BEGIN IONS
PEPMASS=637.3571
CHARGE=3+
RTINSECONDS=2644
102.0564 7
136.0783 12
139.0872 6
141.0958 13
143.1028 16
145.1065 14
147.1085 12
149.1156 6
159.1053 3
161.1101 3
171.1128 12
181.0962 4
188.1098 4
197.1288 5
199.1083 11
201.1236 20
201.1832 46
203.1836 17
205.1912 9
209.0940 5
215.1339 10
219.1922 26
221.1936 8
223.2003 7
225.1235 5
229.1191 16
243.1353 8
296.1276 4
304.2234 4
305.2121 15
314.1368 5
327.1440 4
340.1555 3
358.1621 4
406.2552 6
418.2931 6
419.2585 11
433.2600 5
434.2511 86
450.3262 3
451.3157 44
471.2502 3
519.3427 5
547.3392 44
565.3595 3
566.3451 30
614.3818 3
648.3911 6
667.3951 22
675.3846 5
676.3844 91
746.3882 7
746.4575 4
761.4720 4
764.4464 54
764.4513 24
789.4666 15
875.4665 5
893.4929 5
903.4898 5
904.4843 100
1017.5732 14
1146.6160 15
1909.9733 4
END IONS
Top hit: [iTRAQ8plex]-EIEIDIEPTDK[iTRAQ8plex] (confidence 0.99)
Protein's organism: Homo sapiens
Observed mass: 1909.049 Da
Residues whose order the peaks leave open: none
Assigned peaks: 102.06 [immonium E] | 171.11 [internal PT-CO] | 181.10 [internal PT-H2O] | 199.11 [internal PT] | 201.12 [internal ID-CO] | 225.12 [internal IE-H2O] | 229.12 [internal ID] | 243.14 [internal IE] | 305.21 [intact tag] | 314.14 [internal PTD] | 358.16 [internal EID] | 406.26 [a(1)] | 434.25 [b(1)] | 451.32 [y(1)] | 519.34 [a(2)] | 547.34 [b(2)] | 566.35 [y(2)] | 648.39 [a(3)] | 667.40 [y(3)] | 676.38 [b(3)] | 761.47 [a(4)] | 764.45 [y(4)] | 789.47 [b(4)] | 875.47 [y(5)-H2O] | 893.49 [y(5)] | 904.48 [b(5)] | 1017.57 [b(6)] | 1146.62 [b(7)]

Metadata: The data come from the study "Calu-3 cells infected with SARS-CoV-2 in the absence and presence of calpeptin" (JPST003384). Sample organism: Homo sapiens. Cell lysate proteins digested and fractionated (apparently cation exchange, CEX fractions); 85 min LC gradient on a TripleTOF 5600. Sample details: strain: Calu-3; material: cells. Proteins were proteolysed with trypsin. For these measurements the instrument was TripleTOF 5600.